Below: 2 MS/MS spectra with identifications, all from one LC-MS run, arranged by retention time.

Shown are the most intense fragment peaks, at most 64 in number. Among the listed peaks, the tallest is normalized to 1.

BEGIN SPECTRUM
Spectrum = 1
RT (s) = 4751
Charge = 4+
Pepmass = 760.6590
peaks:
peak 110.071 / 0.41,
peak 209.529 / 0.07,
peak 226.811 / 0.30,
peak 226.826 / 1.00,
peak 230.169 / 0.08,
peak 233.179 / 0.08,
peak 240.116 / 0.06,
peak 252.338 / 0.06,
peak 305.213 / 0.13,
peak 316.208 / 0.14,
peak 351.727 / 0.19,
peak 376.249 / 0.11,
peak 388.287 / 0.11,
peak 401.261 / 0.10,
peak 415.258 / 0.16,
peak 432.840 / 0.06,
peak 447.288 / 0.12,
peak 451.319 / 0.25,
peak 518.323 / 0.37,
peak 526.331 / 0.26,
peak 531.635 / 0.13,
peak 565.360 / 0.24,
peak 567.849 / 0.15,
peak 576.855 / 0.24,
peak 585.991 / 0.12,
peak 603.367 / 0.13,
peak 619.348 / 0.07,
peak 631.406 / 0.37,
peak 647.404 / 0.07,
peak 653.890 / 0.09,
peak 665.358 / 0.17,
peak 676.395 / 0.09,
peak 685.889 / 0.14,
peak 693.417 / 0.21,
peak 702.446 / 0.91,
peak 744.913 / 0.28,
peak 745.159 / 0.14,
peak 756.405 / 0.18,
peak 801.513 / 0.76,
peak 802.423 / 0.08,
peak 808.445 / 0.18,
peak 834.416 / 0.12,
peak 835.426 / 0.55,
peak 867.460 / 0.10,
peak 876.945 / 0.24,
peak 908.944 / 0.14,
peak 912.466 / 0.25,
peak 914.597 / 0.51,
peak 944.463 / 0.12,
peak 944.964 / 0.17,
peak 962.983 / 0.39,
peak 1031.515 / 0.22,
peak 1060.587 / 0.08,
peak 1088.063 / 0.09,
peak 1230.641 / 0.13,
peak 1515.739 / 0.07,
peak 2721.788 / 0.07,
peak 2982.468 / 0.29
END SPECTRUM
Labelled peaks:
m/z 110.07: H immonium
m/z 305.21: cleaved tag
m/z 376.25: b1
m/z 447.29: b2
m/z 451.32: y1
m/z 518.32: b3
m/z 526.33: b8^2
m/z 565.36: y2
m/z 567.85: b9-18^2
m/z 576.86: b9^2
m/z 603.37: b10-18^2
m/z 631.41: b4
m/z 665.36: y8^2
m/z 676.40: y3-17
m/z 685.89: b11^2
m/z 693.42: y3
m/z 702.45: b5
m/z 756.41: precursor-17^4
m/z 801.51: b6
m/z 835.43: y12^2
m/z 876.95: y13-64^2
m/z 908.94: y13^2
m/z 912.47: y14-64^2
m/z 914.60: b7
m/z 944.46: y14^2
m/z 944.96: y14^2+i
m/z 1230.64: y7
Peptide: [+304.2071]-AAAIAVIHTAM[+15.9949]PAGDVWTIDQNK[+304.2071] and a sodium ion in place of a proton (+21.982 Da), position not fixed by the fragments (90%)
Protein match: Fimbrial protein pilA (pilA, Q6MNG6)
Measured neutral mass: 3038.607 Da

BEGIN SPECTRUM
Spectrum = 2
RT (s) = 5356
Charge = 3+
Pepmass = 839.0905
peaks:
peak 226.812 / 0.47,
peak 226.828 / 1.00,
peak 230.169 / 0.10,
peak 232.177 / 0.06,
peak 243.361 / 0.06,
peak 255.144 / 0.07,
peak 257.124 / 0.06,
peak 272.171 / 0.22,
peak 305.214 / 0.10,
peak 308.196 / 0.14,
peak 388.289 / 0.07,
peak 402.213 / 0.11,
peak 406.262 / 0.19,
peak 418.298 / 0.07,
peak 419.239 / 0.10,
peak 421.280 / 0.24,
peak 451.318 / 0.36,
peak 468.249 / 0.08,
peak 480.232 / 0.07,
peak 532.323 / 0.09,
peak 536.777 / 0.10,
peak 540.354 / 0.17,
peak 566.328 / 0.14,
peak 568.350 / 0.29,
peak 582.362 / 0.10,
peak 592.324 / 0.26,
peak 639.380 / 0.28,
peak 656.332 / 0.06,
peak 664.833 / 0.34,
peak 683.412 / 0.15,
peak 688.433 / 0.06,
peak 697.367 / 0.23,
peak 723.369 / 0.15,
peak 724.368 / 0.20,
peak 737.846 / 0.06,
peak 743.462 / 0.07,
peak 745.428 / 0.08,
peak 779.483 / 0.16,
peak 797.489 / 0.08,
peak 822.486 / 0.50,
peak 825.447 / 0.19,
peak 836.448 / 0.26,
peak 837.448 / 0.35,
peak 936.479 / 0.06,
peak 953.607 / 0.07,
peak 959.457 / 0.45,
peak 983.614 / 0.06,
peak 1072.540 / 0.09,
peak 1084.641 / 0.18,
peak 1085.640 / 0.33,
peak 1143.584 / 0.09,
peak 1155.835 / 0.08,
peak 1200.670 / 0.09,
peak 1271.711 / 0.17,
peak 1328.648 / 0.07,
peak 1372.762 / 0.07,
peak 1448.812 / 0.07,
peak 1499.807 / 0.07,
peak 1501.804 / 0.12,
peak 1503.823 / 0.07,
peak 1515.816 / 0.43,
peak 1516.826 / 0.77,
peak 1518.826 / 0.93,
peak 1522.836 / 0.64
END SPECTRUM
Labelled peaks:
m/z 305.21: cleaved tag
m/z 451.32: y1
m/z 468.25: y6-18^2
m/z 566.33: b2
m/z 582.36: y2
m/z 639.38: y3
m/z 697.37: b3
m/z 825.45: y5
m/z 936.48: y6-17
m/z 959.46: b5
m/z 1072.54: b6
m/z 1143.58: b7
m/z 1328.65: b9
Peptide: [+304.2071]-FNMFDLANAYAQGEGMK[+304.2071] (99%)
Measured neutral mass: 2514.250 Da

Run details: Protein cleavage by trypsin. The mass spectrometer was Orbitrap Fusion Lumos.